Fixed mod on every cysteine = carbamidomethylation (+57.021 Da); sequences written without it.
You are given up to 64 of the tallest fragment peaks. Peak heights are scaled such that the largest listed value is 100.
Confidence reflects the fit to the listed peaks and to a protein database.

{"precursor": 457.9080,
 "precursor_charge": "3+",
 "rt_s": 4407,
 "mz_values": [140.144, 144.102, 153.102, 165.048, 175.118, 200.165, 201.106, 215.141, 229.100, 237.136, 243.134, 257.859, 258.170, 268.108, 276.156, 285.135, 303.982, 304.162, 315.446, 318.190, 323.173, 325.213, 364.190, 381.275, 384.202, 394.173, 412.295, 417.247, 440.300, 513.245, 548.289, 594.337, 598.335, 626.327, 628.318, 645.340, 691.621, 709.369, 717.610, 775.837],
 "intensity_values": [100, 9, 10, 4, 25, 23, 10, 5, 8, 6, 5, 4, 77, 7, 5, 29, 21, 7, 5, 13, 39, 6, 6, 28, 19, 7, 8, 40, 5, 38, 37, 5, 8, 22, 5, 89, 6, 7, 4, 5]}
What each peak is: 175.12: y1 +R, 304.16: y2 +E, 417.25: y3 +L, 548.29: y4 +M, 645.34: y5 +P, 323.17: y5^2, 285.14: b2 +FH, 384.20: b3 +V, 513.25: b4 +E, 626.33: b5 +I, 364.19: b6^2 +T, 628.32: y5-17, 709.37: b6-18, 598.34: a5, 201.11: int PM-28, 215.14: int IT, 229.10: int PM, 237.14: int HV, 243.13: int EI
Match: FHVEITPMLER, very strong, 99%
Calculated mass: 1370.7017 Da
Error: +0.4 ppm
Bonds covered: 9 of 10
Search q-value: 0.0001
From protein: Phosphodiesterase (pde6a, Q800E7)
Location: 792-802

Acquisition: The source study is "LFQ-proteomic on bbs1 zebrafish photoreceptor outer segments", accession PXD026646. Sampled organism(s): Danio rerio. Recorded for this sample: material: photoreceptor outer segments (retina); genotype: bbs1 knockout; time: adult, 5 months; extract: sucrose gradient enriched outer segments. The digest was prepared with trypsin. Data were collected with HCD fragmentation on Q Exactive HF.